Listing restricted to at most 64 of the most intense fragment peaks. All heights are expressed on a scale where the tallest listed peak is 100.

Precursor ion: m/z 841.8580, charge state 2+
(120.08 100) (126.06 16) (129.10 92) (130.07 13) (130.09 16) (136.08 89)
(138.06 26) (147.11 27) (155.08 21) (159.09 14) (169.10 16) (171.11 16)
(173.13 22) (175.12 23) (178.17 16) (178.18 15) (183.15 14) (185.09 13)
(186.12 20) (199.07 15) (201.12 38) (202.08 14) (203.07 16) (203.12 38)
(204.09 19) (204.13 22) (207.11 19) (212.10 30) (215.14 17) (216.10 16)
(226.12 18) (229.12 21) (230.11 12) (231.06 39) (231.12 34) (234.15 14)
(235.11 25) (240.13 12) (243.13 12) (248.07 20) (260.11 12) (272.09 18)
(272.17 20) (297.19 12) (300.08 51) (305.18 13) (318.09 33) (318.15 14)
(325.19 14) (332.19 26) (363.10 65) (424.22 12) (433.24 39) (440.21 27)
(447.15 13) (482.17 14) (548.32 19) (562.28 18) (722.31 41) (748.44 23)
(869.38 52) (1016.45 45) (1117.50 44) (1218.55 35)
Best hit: DDSFTTFFC(cam)ETGAGK - 99%
Formula: C73H103N17O27S
Cleavages seen: 12 of 14
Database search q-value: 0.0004
Peptide ends: one end was not made by the enzyme
Peak labels:
* 120.08 = immonium F
* 129.10 = y1-H2O
* 130.09 = y1-NH3
* 147.11 = y1
* 186.12 = y2-H2O
* 203.07 = a2
* 204.13 = y2
* 212.10 = internal TGA-H2O
* 230.11 = internal TGA
* 231.06 = b2
* 300.08 = b3-H2O
* 318.09 = b3
* 332.19 = y4
* 433.24 = y5
* 447.15 = b4-H2O
* 562.28 = y6
* 722.31 = y7
* 869.38 = y8
* 1016.45 = y9
* 1117.50 = y10
* 1218.55 = y11

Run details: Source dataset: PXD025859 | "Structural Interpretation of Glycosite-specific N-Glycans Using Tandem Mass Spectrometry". Recorded for this sample: organism: Mus musculus; material: brain; treatment: hexosaminidase. Digestion of the proteins employed trypsin. MS2 spectra: HCD, acquired on Orbitrap Fusion Lumos.